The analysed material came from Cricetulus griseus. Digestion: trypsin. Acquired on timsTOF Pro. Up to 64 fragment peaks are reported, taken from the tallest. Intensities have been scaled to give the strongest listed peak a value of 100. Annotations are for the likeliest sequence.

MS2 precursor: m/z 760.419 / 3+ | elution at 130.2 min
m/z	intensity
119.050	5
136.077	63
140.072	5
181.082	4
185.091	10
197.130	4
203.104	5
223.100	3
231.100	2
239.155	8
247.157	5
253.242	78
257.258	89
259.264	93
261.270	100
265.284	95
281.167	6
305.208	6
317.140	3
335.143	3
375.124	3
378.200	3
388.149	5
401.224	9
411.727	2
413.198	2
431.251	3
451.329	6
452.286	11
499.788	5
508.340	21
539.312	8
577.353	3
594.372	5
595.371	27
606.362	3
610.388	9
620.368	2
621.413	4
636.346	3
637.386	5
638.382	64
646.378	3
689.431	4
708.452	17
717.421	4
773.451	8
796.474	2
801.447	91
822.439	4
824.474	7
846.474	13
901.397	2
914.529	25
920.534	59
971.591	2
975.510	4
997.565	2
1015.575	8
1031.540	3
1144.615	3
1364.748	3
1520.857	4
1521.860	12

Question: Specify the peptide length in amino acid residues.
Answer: The peptide has 15 residues.

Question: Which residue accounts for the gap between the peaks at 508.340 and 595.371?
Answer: That is a gap of 87.031, so it matches serine (S) (residue mass 87.032).

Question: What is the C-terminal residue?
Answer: Lysine, i.e. K.

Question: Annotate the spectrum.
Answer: y2 at 508.340, y3 at 595.371, y4 at 708.452, y6 at 920.534, b1 at 452.286, b2 at 539.312, b3 at 638.382, b4 at 801.447, b5 at 914.529, b6 at 1015.575, b7 at 1144.615, b3-H2O at 620.368, b6-H2O at 997.565, a3 at 610.388, a4 at 773.451, internal-YIT at 378.200, immonium Y at 136.077

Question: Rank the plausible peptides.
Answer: [+304.2071]-FSVYITESQPDLSGK[+304.2071] - high, 99%

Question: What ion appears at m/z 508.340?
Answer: At m/z 508.340: y2, corresponding to the last 2 residues (GK), charge 1+.

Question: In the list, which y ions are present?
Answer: y2, y3, y4 and y6.

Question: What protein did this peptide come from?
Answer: Translation initiation factor eIF2B subunit alpha (Eif2b1, A0A8C2MXF7), residues 148 to 162.

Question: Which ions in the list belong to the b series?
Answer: b1, b2, b3, b4, b5, b6 and b7.